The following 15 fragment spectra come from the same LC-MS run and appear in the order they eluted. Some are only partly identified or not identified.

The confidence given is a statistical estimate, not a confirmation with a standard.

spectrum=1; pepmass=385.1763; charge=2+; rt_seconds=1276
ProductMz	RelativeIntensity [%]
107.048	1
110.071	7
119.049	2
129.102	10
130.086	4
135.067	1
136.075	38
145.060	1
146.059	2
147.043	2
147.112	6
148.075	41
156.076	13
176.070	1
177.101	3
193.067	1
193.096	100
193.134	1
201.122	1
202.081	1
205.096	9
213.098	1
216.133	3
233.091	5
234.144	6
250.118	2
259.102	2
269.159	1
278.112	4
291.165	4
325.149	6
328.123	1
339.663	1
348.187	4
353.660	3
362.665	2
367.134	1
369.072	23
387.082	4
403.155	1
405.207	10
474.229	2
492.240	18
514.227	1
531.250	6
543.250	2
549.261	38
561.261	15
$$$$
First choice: (cam)-YGSGGGSK
Reliability: strong
Lower-ranked matches: none
PTMs: carbamidomethylation on the N-terminus
Theoretical neutral mass: 768.3402 Da
Share of listed intensity explained: 62%
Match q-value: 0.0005
Fragment matches: y(1)-H2O = 129.10, y(1)-NH3 = 130.09, imm. Y = 136.08, int(GS) = 145.06, y(1) = 147.11, a(1) = 193.10, int(GSG) = 202.08, y(2)-H2O = 216.13, y(2) = 234.14, a(2) = 250.12, int(GSGG) = 259.10, b(2) = 278.11, y(3) = 291.17, y(4) = 348.19, y(5) = 405.21, y(6)-H2O = 474.23, y(6) = 492.24, y(7)-H2O = 531.25, y(7) = 549.26

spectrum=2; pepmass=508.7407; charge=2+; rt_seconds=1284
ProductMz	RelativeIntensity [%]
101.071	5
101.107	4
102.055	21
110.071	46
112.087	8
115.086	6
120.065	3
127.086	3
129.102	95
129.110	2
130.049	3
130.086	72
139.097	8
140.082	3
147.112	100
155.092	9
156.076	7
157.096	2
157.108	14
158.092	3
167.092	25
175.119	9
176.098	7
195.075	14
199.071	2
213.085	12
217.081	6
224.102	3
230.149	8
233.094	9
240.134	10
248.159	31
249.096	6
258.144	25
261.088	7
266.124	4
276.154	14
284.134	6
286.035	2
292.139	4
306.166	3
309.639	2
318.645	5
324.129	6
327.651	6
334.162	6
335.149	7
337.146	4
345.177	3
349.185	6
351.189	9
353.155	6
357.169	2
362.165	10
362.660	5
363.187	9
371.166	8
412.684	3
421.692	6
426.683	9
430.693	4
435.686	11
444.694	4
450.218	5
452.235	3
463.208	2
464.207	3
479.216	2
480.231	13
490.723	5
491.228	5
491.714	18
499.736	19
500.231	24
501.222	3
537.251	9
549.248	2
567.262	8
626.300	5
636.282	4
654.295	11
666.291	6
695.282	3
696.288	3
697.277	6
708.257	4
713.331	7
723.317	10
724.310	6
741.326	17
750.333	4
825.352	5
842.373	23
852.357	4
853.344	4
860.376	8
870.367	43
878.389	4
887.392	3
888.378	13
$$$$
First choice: RH(cam)ESSSEK
Reliability: moderate
Lower-ranked matches: (cam)-RHESSSEK [very weak]
Positional isomers that this scan does not fully resolve.
Fragment matches, taking the likeliest candidate: imm. K = 101.11, imm. E = 102.06, imm. H = 110.07, imm. R-NH3 = 112.09, y(1)-H2O = 129.10, y(1)-NH3 = 130.09, y(1) = 147.11, int(ES-H2O) = 199.07, int(ES) = 217.08, y(2)-H2O = 258.14, y(2) = 276.15, b(4)++ = 284.13, b(5)-H2O++ = 318.65, int(H(cam)E) = 324.13, b(5)++ = 327.65, b(2)-NH3 = 334.16, y(3)-H2O = 345.18, b(2) = 351.19, b(6)-H2O++ = 362.17, y(3) = 363.19, b(6)++ = 371.17, b(7)-H2O++ = 426.68, y(7)++ = 430.69, b(7)++ = 435.69, y(4) = 450.22, a(3) = 452.24, b(3)-NH3 = 463.21, b(3) = 480.23, precursor-H2O++ = 499.74, precursor-NH3++ = 500.23, y(5) = 537.25, b(4)-H2O = 549.25, b(4) = 567.26, a(5) = 626.30, b(5)-H2O = 636.28, b(5) = 654.30, y(6) = 666.29, a(6) = 713.33, b(6)-H2O = 723.32, b(6) = 741.33, a(7) = 842.37, b(7)-H2O = 852.36, b(7)-NH3 = 853.34, y(7) = 860.38, b(7) = 870.37

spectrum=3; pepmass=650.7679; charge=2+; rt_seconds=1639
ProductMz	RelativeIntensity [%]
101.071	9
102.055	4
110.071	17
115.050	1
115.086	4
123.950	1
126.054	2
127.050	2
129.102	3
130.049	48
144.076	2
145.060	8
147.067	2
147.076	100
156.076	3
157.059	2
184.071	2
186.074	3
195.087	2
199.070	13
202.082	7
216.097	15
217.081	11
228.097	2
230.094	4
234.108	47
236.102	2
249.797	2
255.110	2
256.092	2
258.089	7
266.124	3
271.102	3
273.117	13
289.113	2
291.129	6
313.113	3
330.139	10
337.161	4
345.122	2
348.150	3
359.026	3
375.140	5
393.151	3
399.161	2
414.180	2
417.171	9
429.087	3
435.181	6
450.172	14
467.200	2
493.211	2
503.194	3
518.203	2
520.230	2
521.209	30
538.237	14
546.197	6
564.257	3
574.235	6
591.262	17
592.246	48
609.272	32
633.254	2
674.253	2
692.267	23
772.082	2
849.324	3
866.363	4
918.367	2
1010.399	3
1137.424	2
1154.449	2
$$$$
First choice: (cam)-QSHGAAPC(cam)SGGSQ
Reliability: weak
Lower-ranked matches: QSH(cam)GAAPC(cam)SGGSQ [very weak]
Positional isomers that this scan does not fully resolve.
Fragment matches, taking the likeliest candidate: imm. Q = 101.07, imm. H = 110.07, int(GG) = 115.05, int(SG-H2O) = 127.05, y(1)-NH3 = 130.05, int(SG) = 145.06, y(1) = 147.08, int(SGG-H2O) = 184.07, int(HG) = 195.09, int(SGG) = 202.08, y(2)-H2O = 216.10, y(2)-NH3 = 217.08, int(PC(cam)-CO) = 230.09, y(2) = 234.11, b(2)-H2O = 255.11, b(2)-NH3 = 256.09, int(PC(cam)) = 258.09, int(HGA) = 266.12, b(2) = 273.12, int(SGGS) = 289.11, y(3) = 291.13, y(4)-H2O = 330.14, int(HGAA) = 337.16, int(PC(cam)S) = 345.12, y(4) = 348.15, b(3)-NH3 = 393.15, y(5)-H2O = 417.17, y(5) = 435.18, b(4)-NH3 = 450.17, b(4) = 467.20, b(5)-H2O = 520.23, b(5)-NH3 = 521.21, b(5) = 538.24, int(PC(cam)SGGS) = 546.20, b(6)-H2O = 591.26, b(6)-NH3 = 592.25, b(6) = 609.27, y(7)-H2O = 674.25, y(7) = 692.27, b(8)-NH3 = 849.32, b(8) = 866.36, b(10) = 1010.40, b(12)-NH3 = 1137.42, b(12) = 1154.45

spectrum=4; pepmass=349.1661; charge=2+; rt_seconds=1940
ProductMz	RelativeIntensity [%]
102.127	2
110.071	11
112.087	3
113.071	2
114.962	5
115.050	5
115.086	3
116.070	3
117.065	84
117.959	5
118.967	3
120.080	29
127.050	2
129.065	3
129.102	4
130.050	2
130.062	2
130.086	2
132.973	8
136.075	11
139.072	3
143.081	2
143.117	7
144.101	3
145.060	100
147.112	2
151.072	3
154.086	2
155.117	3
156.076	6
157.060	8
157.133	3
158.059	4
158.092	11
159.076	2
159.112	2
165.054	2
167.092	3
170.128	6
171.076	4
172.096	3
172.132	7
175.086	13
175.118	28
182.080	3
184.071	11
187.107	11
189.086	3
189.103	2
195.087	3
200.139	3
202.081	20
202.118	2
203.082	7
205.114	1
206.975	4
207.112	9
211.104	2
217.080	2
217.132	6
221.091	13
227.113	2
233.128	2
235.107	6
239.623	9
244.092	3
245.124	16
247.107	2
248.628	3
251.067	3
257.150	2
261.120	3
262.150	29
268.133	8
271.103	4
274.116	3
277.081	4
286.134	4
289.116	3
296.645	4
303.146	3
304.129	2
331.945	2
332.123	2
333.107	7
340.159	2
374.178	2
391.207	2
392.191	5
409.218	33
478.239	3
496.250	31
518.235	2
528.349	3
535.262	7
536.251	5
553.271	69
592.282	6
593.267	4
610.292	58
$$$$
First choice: SGGSFSR
Reliability: very strong
Lower-ranked matches: none
PTMs: none
Theoretical neutral mass: 696.3191 Da
Share of listed intensity explained: 69%
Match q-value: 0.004
Fragment matches: imm. R-NH3 = 112.09, int(GG) = 115.05, a(2) = 117.07, imm. F = 120.08, b(2)-H2O = 127.05, b(2) = 145.06, y(1)-NH3 = 158.09, y(1) = 175.12, b(3)-H2O = 184.07, b(3) = 202.08, int(SF-CO) = 207.11, int(SF) = 235.11, y(4)-H2O++ = 239.62, y(2)-NH3 = 245.12, y(4)++ = 248.63, a(4) = 261.12, y(2) = 262.15, y(5)-H2O++ = 268.13, b(4)-H2O = 271.10, b(4) = 289.12, y(6)-H2O++ = 296.65, precursor-H2O++ = 340.16, y(3)-H2O = 391.21, y(3)-NH3 = 392.19, y(3) = 409.22, y(4)-H2O = 478.24, y(4) = 496.25, y(5)-H2O = 535.26, y(5) = 553.27, y(6)-H2O = 592.28, y(6)-NH3 = 593.27, y(6) = 610.29

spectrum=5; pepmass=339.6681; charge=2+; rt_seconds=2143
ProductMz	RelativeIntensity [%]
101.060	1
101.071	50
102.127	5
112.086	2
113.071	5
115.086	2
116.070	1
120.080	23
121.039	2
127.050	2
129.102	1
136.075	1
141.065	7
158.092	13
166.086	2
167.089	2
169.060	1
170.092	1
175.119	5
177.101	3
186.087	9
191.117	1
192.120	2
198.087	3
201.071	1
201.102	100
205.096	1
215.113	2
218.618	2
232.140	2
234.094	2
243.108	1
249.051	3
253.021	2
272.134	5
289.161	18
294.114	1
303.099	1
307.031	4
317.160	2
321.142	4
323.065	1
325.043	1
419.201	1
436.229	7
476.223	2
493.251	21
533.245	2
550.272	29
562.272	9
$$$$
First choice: (cam)-AGGFGGR
Reliability: strong
Lower-ranked matches: none
PTMs: carbamidomethylation on the N-terminus
Theoretical neutral mass: 677.3245 Da
Share of listed intensity explained: 53%
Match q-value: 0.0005
Fragment matches: a(1) = 101.07, imm. R-NH3 = 112.09, imm. F = 120.08, a(2) = 158.09, y(1) = 175.12, int(GF-CO) = 177.10, b(2) = 186.09, int(GF) = 205.10, a(3) = 215.11, y(4)++ = 218.62, y(2) = 232.14, b(3) = 243.11, y(3)-NH3 = 272.13, y(3) = 289.16, y(4)-NH3 = 419.20, y(4) = 436.23, y(5)-NH3 = 476.22, y(5) = 493.25, y(6)-NH3 = 533.25, y(6) = 550.27

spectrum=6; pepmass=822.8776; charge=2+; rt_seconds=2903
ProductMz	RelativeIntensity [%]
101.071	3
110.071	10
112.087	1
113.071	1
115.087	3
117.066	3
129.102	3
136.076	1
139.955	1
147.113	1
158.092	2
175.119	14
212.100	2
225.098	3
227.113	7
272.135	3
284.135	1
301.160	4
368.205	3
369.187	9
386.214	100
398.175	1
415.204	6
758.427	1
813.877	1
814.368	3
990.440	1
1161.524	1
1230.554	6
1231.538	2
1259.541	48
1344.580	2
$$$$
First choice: (cam)-SRNPGSSC(cam)IGADPNR
Reliability: weak
Lower-ranked matches: none
Fragment matches: imm. R-NH3 = 112.09, a(1) = 117.07, y(1)-NH3 = 158.09, y(1) = 175.12, y(2)-NH3 = 272.14, b(2)-NH3 = 284.14, b(2) = 301.16, y(3)-H2O = 368.21, y(3)-NH3 = 369.19, y(3) = 386.21, b(3)-NH3 = 398.18, b(3) = 415.20, precursor-H2O++ = 813.88, precursor-NH3++ = 814.37, y(12) = 1230.55, a(12) = 1231.54, b(12) = 1259.54

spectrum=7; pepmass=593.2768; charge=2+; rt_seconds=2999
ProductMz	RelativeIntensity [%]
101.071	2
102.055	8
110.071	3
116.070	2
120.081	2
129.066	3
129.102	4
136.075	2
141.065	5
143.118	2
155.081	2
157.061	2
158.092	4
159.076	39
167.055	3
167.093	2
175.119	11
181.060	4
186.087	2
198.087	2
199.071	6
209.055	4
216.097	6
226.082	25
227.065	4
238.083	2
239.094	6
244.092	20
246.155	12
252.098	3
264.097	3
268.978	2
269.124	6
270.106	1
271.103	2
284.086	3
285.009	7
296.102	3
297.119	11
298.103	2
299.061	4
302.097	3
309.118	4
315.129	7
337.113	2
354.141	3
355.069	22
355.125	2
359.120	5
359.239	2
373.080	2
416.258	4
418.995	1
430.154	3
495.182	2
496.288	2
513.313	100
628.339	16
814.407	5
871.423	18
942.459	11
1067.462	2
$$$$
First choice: ENAGE(cam)DPGLAR
Reliability: moderate
Lower-ranked matches: none
Fragment matches: int(AG-CO) = 101.07, a(1) = 102.06, int(AG) = 129.07, int(PG) = 155.08, y(1)-NH3 = 158.09, y(1) = 175.12, int(NA) = 186.09, a(2) = 216.10, b(2)-H2O = 226.08, b(2)-NH3 = 227.07, b(2) = 244.09, y(2) = 246.16, int(DPG) = 270.11, int(E(cam)D-H2O) = 284.09, b(3)-H2O = 297.12, b(3)-NH3 = 298.10, int(E(cam)D) = 302.10, b(3) = 315.13, b(4)-H2O = 354.14, b(4)-NH3 = 355.13, int(GE(cam)D) = 359.12, y(3) = 359.24, y(4) = 416.26, int(AGE(cam)D) = 430.15, y(5)-NH3 = 496.29, y(5) = 513.31, y(6) = 628.34, y(7) = 814.41, y(8) = 871.42, y(9) = 942.46

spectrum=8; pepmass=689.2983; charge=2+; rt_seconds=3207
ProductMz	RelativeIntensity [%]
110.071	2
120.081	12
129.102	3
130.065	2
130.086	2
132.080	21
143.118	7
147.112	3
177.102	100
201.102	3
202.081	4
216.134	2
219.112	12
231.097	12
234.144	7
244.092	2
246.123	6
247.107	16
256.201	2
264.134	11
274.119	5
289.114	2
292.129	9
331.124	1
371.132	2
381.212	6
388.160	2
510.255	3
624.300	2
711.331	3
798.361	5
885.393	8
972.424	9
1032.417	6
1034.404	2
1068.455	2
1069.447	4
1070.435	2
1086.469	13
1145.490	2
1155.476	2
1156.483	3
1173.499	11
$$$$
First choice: (cam)-FSNSSSSNEFSK
Reliability: moderate
Lower-ranked matches: none
Fragment matches: imm. F = 120.08, y(1)-H2O = 129.10, y(1)-NH3 = 130.09, y(1) = 147.11, a(1) = 177.10, int(SN) = 202.08, y(2)-H2O = 216.13, y(2) = 234.14, int(NE) = 244.09, a(2) = 264.13, b(2)-H2O = 274.12, int(SNS) = 289.11, b(2) = 292.13, int(SNE) = 331.12, y(3) = 381.21, b(3)-H2O = 388.16, y(4) = 510.26, y(5) = 624.30, y(6) = 711.33, y(7) = 798.36, y(8) = 885.39, y(9) = 972.42, y(10)-H2O = 1068.46, y(10)-NH3 = 1069.45, y(10) = 1086.47, y(11)-NH3 = 1156.48, y(11) = 1173.50

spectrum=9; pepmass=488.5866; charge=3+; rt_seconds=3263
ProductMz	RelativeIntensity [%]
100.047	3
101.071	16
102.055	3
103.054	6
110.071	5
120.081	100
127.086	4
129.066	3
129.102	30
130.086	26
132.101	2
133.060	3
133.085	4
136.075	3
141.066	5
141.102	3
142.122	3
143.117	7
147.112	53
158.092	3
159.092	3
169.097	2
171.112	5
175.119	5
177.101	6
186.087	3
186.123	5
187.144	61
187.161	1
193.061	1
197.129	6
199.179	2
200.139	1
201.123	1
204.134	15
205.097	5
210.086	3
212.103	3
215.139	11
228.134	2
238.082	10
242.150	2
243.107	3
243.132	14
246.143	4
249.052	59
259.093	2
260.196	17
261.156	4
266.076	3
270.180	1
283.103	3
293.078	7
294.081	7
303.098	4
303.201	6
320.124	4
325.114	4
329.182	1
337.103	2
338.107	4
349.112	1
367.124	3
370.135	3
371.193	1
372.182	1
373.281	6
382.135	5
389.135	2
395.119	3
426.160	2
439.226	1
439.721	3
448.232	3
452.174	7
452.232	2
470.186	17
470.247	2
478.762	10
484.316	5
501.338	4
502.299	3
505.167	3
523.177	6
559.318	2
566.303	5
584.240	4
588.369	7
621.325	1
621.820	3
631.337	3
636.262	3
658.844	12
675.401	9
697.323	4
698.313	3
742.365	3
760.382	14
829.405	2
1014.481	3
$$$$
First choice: FGQGIHH(cam)AAGQVGK
Reliability: weak
Lower-ranked matches: FGQGIH(cam)HAAGQVGK [very weak]
Positional isomers that this scan does not fully resolve.
Fragment matches, taking the likeliest candidate: imm. Q = 101.07, imm. H = 110.07, imm. F = 120.08, y(1)-H2O = 129.10, y(1)-NH3 = 130.09, y(1) = 147.11, a(2) = 177.10, y(2)-H2O = 186.12, y(2) = 204.13, b(2) = 205.10, int(GQG) = 243.11, y(3) = 303.20, y(6) = 559.32, y(11)++ = 566.30, y(13)++ = 658.84

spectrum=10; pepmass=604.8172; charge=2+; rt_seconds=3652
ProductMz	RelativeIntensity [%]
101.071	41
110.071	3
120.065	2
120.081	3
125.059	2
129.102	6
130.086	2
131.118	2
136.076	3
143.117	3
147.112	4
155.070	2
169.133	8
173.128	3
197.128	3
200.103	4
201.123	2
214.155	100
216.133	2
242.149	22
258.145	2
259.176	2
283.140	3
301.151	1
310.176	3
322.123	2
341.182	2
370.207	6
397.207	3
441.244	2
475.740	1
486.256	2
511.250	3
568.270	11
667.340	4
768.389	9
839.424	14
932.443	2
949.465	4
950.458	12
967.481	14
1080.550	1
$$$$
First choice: (cam)-ALQATVGNSYK
Reliability: moderate
Lower-ranked matches: none
Fragment matches: a(1) = 101.07, y(1)-H2O = 129.10, y(1)-NH3 = 130.09, imm. Y = 136.08, y(1) = 147.11, int(TV-CO) = 173.13, int(QA) = 200.10, int(TV) = 201.12, a(2) = 214.16, b(2) = 242.15, int(TVG) = 258.15, int(QAT-H2O) = 283.14, int(QAT) = 301.15, y(2) = 310.18, b(3) = 370.21, y(3) = 397.21, b(4) = 441.24, y(4) = 511.25, y(5) = 568.27, y(6) = 667.34, y(7) = 768.39, y(8) = 839.42, y(9)-H2O = 949.47, y(9)-NH3 = 950.46, y(9) = 967.48

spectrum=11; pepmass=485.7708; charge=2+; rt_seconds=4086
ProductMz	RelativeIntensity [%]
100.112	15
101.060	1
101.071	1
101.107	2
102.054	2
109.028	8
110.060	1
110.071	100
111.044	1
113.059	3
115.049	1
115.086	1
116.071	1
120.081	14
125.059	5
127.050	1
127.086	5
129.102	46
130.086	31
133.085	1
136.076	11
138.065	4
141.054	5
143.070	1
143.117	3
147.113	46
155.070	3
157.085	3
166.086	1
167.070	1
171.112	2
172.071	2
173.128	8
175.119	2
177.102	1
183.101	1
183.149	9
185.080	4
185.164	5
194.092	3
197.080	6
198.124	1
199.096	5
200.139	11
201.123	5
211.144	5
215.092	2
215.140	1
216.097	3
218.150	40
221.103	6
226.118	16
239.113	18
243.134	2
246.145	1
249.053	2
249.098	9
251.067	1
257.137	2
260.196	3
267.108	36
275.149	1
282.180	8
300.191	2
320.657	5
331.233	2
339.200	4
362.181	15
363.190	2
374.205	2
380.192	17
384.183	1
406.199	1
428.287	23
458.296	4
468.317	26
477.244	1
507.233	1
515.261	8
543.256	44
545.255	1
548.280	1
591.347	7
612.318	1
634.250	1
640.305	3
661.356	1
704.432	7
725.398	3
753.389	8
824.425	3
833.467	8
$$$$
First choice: HTKD(cam)TALK
Reliability: very weak
Lower-ranked matches: HTK(cam)DTALK [very weak]
Positional isomers that this scan does not fully resolve.
Fragment matches, taking the likeliest candidate: imm. K = 101.11, imm. H = 110.07, y(1)-H2O = 129.10, y(1)-NH3 = 130.09, y(1) = 147.11, b(2)-H2O = 221.10, b(2) = 239.11, y(2) = 260.20, b(5)++ = 320.66, y(3) = 331.23, b(5) = 640.31, b(7) = 824.43, y(7) = 833.47

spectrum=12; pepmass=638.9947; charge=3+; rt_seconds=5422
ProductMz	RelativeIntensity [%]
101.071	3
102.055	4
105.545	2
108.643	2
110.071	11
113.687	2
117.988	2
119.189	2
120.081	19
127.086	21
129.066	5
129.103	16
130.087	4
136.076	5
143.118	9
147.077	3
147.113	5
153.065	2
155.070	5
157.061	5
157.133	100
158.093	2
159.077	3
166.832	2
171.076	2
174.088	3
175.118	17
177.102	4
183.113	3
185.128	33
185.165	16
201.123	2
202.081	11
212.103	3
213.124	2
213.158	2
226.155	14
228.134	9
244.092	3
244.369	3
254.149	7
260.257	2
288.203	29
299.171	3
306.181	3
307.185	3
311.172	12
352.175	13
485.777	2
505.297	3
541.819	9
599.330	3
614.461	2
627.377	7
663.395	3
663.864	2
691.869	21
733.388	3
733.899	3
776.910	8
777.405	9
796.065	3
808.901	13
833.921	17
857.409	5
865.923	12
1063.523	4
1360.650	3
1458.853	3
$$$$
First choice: ALNSM(ox)GQDLE(cam)RPLELR
Reliability: moderate
Lower-ranked matches: none
Fragment matches: imm. Q = 101.07, imm. E = 102.06, a(2) = 157.13, y(1)-NH3 = 158.09, int(NS-CO) = 174.09, y(1) = 175.12, b(2) = 185.13, int(NS) = 202.08, int(LN) = 228.13, int(QD) = 244.09, y(2) = 288.20, b(3) = 299.17, y(8)++ = 541.82, y(9)++ = 599.33, y(5) = 627.38, y(11)++ = 691.87, y(13)++ = 808.90, y(14)-CH4SO++ = 833.92, y(14)-NH3++ = 857.41, y(14)++ = 865.92

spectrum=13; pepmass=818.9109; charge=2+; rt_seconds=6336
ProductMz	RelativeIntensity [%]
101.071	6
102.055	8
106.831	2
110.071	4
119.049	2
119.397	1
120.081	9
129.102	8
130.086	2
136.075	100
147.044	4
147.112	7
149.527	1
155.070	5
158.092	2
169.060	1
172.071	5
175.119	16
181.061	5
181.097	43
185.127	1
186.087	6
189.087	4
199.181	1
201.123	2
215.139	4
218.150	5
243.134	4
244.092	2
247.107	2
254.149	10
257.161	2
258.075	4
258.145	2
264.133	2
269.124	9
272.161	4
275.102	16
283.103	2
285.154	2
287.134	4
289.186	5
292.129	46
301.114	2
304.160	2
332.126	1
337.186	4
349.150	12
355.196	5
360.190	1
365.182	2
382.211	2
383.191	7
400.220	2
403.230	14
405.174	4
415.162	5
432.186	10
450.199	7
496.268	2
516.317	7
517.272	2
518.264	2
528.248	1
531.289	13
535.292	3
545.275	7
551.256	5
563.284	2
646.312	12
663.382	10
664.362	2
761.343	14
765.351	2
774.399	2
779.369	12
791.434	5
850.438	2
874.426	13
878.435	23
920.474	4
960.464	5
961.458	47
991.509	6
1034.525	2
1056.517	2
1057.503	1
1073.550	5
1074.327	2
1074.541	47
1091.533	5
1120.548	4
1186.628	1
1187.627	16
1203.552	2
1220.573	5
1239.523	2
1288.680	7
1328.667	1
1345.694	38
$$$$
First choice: YQGTILSIDDNLQ(deam)R
Reliability: very strong
Lower-ranked matches: none
PTMs: deamidation on Q13
Theoretical neutral mass: 1635.8104 Da
Share of listed intensity explained: 61%
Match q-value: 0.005
Fragment matches: imm. Q = 101.07, imm. Y = 136.08, y(1)-NH3 = 158.09, y(1) = 175.12, int(QG) = 186.09, int(LS) = 201.12, int(TI) = 215.14, int(LQ(deam)) = 243.13, int(GTI-H2O) = 254.15, a(2) = 264.13, int(GTI) = 272.16, b(2)-NH3 = 275.10, y(2)-NH3 = 287.13, b(2) = 292.13, y(2) = 304.16, b(3)-NH3 = 332.13, b(3) = 349.15, y(3)-NH3 = 400.22, b(4)-H2O = 432.19, b(4) = 450.20, y(4) = 531.29, b(5)-H2O = 545.28, b(5) = 563.28, y(5) = 646.31, y(6) = 761.34, y(7) = 874.43, y(8) = 961.46, b(9) = 991.51, y(9) = 1074.54, y(10) = 1187.63, b(11)-NH3 = 1203.55, b(11) = 1220.57, y(11) = 1288.68, y(12)-NH3 = 1328.67, y(12) = 1345.69

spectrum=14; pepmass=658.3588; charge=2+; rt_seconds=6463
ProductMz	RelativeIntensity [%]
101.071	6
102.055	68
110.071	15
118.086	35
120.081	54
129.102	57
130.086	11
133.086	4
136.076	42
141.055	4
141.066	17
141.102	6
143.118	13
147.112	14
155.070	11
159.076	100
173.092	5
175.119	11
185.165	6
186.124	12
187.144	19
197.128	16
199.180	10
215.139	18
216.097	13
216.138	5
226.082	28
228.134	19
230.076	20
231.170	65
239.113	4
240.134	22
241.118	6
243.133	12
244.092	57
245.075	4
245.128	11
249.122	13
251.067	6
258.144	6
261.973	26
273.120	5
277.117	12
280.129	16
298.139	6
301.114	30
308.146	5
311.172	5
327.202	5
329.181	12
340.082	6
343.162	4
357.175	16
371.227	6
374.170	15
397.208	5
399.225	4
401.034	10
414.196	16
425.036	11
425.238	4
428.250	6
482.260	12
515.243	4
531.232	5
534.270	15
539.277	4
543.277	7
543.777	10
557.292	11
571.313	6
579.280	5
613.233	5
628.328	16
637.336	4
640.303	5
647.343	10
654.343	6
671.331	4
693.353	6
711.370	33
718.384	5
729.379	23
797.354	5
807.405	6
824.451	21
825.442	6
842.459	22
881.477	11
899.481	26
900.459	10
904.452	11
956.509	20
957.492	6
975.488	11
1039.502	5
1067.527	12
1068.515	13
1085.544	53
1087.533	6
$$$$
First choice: EKLE(cam)ATINELV
Reliability: moderate
Lower-ranked matches: none
Fragment matches: a(1) = 102.06, y(1) = 118.09, y(2) = 231.17, b(2)-H2O = 240.13, b(2)-NH3 = 241.12, b(2) = 258.14, int(TIN-H2O) = 311.17, int(TIN) = 329.18, int(INE) = 357.18, b(3) = 371.23, int(KLE(cam)) = 428.25, b(9)-H2O++ = 534.27, b(4)-H2O = 539.28, b(9)++ = 543.28, b(4) = 557.29, b(5) = 628.33, b(6)-H2O = 711.37, b(6) = 729.38, b(7)-H2O = 824.45, b(7) = 842.46, b(8) = 956.51, b(9)-H2O = 1067.53, b(9)-NH3 = 1068.52, b(9) = 1085.54

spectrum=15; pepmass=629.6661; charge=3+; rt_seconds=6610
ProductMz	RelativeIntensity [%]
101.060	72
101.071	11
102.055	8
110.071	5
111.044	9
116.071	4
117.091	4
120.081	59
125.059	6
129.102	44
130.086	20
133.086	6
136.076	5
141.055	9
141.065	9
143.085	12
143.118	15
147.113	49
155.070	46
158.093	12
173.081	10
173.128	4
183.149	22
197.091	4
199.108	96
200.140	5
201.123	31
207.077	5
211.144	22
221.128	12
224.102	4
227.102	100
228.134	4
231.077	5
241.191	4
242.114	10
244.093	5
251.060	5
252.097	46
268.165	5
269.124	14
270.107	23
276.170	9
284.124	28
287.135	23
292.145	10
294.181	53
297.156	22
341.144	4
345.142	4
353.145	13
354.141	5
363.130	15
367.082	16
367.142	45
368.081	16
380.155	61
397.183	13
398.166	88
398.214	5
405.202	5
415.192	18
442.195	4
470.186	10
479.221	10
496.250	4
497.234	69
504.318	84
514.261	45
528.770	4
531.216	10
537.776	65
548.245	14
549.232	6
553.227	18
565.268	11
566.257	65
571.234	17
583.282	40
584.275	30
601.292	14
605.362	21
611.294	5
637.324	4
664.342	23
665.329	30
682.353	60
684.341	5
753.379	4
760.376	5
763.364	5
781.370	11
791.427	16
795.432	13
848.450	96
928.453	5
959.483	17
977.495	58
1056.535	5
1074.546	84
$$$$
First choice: (cam)-QTQVSVLPEGGETPLFK
Reliability: moderate
Lower-ranked matches: none
Fragment matches: imm. Q = 101.07, imm. E = 102.06, imm. F = 120.08, y(1)-H2O = 129.10, y(1)-NH3 = 130.09, y(1) = 147.11, a(1) = 158.09, int(LP-CO) = 183.15, int(TP) = 199.11, int(QV-CO) = 200.14, int(LP) = 211.14, int(PE) = 227.10, int(QV) = 228.13, int(EGG) = 244.09, b(2)-H2O = 269.12, b(2)-NH3 = 270.11, y(2)-H2O = 276.17, int(PEG) = 284.12, b(2) = 287.14, y(2) = 294.18, int(PEGG) = 341.14, int(GGET) = 345.14, b(3)-H2O = 397.18, b(3)-NH3 = 398.17, b(3) = 415.19, int(PEGGE) = 470.19, b(4)-H2O = 496.25, b(4)-NH3 = 497.23, y(4) = 504.32, b(4) = 514.26, y(10)-H2O++ = 528.77, y(10)++ = 537.78, int(PEGGET) = 571.23, b(5)-H2O = 583.28, b(5) = 601.29, y(5) = 605.36, b(6)-H2O = 682.35, y(7) = 791.43, b(7)-H2O = 795.43, y(8) = 848.45, y(9)-H2O = 959.48, y(9) = 977.50, y(10)-H2O = 1056.54, y(10) = 1074.55

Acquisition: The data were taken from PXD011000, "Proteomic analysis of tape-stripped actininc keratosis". Material from Homo sapiens was analysed. Conditions of this sample: material: tape-stripped skin stratum corneum; clinical group: normal skin. Proteins were cut into peptides with trypsin. Acquisition: HCD on Q Exactive.